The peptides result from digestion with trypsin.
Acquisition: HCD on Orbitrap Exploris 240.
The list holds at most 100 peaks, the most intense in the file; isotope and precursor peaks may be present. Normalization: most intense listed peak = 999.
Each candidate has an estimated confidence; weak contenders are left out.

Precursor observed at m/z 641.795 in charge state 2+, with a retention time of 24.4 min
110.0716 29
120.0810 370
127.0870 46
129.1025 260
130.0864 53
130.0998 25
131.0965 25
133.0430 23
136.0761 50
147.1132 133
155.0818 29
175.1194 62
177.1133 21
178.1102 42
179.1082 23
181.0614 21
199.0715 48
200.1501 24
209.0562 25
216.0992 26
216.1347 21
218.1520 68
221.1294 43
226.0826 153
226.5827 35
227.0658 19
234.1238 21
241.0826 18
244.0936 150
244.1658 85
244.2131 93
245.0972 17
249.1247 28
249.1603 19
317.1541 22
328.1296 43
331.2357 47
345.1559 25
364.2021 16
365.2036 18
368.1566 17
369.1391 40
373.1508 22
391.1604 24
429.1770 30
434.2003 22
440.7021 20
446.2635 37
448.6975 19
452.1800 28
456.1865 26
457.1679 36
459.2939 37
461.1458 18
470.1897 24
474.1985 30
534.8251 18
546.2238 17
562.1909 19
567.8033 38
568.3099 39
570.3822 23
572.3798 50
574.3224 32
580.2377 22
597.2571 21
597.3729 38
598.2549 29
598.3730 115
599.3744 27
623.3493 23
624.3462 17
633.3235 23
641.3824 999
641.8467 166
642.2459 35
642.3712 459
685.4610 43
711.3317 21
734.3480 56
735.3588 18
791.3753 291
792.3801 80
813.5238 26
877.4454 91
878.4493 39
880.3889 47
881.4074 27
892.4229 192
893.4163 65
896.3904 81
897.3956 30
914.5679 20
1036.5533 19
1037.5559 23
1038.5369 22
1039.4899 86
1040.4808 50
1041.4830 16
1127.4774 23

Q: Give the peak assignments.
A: 147.1132 (y1), 218.1520 (y2), 331.2357 (y3), 446.2635 (y4), 574.3224 (y5), 734.3480 (y6), 791.3753 (y7), 892.4229 (y8), 1039.4899 (y9), 244.0936 (b2), 391.1604 (b3), 129.1025 (y1-H2O), 130.0864 (y1-NH3), 226.0826 (b2-H2O), 227.0658 (b2-NH3), 373.1508 (b3-H2O), 474.1985 (b4-H2O), 216.0992 (a2), 221.1294 (int FT-CO), 249.1247 (int FT), 461.1458 (int GC(cam)QD), 120.0810 (F immonium), 133.0430 (C(cam) immonium), 245.0972 (b2 13C), 792.3801 (y7 13C)

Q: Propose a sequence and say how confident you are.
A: ENFTGC(cam)QDLAK
Confidence: 99%

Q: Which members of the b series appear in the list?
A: b2 and b3.

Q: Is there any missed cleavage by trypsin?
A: It has none.